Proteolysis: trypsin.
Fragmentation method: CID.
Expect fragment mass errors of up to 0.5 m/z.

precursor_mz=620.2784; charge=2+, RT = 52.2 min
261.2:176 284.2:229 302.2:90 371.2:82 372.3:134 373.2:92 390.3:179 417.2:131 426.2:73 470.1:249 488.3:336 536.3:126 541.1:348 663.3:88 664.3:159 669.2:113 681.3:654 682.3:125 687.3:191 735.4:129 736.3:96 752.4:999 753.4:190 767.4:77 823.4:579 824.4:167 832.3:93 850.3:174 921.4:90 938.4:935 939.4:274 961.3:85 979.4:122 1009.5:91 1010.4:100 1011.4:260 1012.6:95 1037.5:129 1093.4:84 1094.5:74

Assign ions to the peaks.
261.2: y2; 390.3: y3; 681.3: y5; 752.4: y6; 823.4: y7; 938.4: y8; 1037.5: y9; 302.2: b3; 417.2: b4; 488.3: b5; 687.3: b7; 850.3: b8; 979.4: b9; 1093.4: b10; 372.3: y3-H2O; 536.3: y4-NH3; 664.3: y5-NH3; 735.4: y6-NH3; 921.4: y8-NH3; 284.2: b3-H2O; 832.3: b8-H2O; 470.1: b5-H2O or y8^2+; 682.3: y5 iso1; 753.4: y6 iso1; 824.4: y7 iso1; 939.4: y8 iso1; 1094.5: b10 iso1

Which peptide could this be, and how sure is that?
DSVDAAQYENK
P(correct): 99%
Next best: -